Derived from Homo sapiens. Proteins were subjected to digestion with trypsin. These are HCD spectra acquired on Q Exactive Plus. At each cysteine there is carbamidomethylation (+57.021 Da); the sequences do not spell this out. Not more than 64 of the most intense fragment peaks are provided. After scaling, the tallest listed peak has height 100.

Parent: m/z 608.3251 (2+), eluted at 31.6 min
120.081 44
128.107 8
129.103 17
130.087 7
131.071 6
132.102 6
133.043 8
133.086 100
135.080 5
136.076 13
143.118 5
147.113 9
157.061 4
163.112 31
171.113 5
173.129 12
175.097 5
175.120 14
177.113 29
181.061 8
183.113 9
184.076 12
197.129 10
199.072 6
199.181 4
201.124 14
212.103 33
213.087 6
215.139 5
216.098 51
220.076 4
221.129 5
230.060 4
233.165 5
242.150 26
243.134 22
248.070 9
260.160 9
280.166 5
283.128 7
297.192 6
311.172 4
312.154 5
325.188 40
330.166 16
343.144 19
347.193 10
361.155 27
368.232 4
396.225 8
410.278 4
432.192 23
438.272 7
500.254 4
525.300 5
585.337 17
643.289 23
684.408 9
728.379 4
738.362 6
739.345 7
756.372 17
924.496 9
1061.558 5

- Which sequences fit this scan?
  CSLAPNIISQL (prob. 99%)

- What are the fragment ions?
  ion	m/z
y1	132.102
a1	133.043
a2	220.076
b2-H2O	230.060
y2-H2O	242.150
y2-NH3	243.134
b2	248.070
y2	260.160
int PNI	325.188
y3-NH3	330.166
b3-H2O	343.144
y3	347.193
b3	361.155
int LAPN	396.225
b4	432.192
int PNII	438.272
int PNIIS	525.300
b6	643.289
a7	728.379
b7-H2O	738.362
b7-NH3	739.345
b7	756.372